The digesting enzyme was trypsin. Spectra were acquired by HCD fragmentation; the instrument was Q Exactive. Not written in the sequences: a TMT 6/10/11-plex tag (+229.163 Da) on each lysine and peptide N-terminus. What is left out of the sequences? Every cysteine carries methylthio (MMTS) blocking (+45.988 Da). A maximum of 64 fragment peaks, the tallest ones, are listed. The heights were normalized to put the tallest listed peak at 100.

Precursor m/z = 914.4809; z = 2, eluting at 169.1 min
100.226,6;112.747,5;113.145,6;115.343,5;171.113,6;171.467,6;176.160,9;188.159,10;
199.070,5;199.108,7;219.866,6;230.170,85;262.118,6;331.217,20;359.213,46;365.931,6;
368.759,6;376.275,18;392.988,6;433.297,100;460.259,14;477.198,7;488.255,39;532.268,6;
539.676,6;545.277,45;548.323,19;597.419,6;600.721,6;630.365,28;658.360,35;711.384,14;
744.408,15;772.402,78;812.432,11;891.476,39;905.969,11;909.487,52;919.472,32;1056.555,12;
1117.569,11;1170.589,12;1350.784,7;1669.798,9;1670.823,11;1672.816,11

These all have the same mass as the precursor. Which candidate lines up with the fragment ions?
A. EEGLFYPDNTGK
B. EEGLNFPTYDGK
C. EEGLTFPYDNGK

B, namely EEGLNFPTYDGK. Match counts for b and y ions: 7 for A, 15 for B and 7 for C.

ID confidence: confident
Peaks accounted for: int GL = 171.113; int PT = 199.108; whole tag = 230.170; int NF = 262.118; a_1 = 331.217; b_1 = 359.213; y_1 = 376.275; y_2 = 433.297; a_2 = 460.259; int PTYD = 477.198; b_2 = 488.255; b_3 = 545.277; y_3 = 548.323; a_4 = 630.365; b_4 = 658.360; y_4 = 711.384; a_5 = 744.408; b_5 = 772.402; y_5 = 812.432; y_6-H2O = 891.476; precursor-NH3^2+ = 905.969; y_6 = 909.487; b_6 = 919.472; y_7 = 1056.555; b_8 = 1117.569; y_8 = 1170.589